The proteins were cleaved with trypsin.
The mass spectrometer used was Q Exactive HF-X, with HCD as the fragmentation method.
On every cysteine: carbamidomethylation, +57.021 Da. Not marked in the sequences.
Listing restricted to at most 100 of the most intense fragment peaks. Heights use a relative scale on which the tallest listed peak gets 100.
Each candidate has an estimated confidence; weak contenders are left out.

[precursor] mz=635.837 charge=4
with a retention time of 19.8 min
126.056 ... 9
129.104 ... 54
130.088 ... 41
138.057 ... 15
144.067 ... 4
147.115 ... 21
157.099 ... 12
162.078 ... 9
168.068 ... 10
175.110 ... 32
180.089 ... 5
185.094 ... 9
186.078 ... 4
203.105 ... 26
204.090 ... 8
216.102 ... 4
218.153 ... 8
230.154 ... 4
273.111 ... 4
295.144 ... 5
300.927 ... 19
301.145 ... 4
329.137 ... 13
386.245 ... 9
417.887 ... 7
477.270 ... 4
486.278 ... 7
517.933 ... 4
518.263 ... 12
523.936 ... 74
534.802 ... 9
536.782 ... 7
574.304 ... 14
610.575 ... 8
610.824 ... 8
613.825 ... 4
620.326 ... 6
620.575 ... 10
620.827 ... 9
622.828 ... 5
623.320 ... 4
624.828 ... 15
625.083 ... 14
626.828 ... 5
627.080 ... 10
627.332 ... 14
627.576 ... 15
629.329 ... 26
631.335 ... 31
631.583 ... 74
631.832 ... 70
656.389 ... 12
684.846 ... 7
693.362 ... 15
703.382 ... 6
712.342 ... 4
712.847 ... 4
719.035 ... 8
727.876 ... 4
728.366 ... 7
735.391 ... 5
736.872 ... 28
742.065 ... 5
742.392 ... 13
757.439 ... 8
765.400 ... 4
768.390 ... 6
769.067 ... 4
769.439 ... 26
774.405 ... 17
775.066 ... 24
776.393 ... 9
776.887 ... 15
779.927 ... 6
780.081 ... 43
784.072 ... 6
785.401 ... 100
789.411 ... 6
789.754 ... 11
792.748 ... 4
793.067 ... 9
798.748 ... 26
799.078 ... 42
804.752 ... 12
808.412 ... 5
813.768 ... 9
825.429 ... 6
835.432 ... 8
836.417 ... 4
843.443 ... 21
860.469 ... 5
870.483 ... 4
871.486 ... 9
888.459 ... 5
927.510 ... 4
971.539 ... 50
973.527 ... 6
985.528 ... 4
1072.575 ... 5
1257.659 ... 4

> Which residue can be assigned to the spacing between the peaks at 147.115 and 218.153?
The spacing comes out at 71.038. That corresponds to alanine (A), residue mass 71.037.

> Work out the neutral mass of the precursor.
In daltons, 2539.319, from (m/z − 1.00728) × 4.

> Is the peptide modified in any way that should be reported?
None.

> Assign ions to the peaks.
147.115 → y1
218.153 → y2
386.245 → y4
656.389 → y6
757.439 → y7
871.486 → y8
985.528 → y9
1072.575 → y10
536.782 → y10^2
1257.659 → y12
629.329 → y12^2
693.362 → y13^2
736.872 → y14^2
785.401 → y15^2
523.936 → y15^3
742.065 → y21^3
780.081 → y22^3
813.768 → y23^3
610.575 → y23^4
203.105 → b2
574.304 → b5
742.392 → b7
843.443 → b8
971.539 → b9
486.278 → b9^2
534.802 → b10^2
835.432 → b16^2
719.035 → b20^3
775.066 → b22^3
798.748 → b23^3
129.104 → y1-18
130.088 → y1-17
620.326 → y12-18^2
684.846 → y13-17^2
727.876 → y14-18^2
728.366 → y14-17^2
776.393 → y15-18^2
776.887 → y15-17^2
185.094 → b2-18
825.429 → b8-18
477.270 → b9-18^2
175.110 → a2
631.335 → precursor-18^4
631.583 → precursor-17^4
216.102 → int. TN
230.154 → int. TK
610.824 → y23^4 M+1
620.827 → y12-18^2 M+1
631.832 → precursor-17^4 M+1
799.078 → b23^3 M+1

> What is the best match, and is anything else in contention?
TTNTRPATKPSQGQSNNTNRPAAK, 99%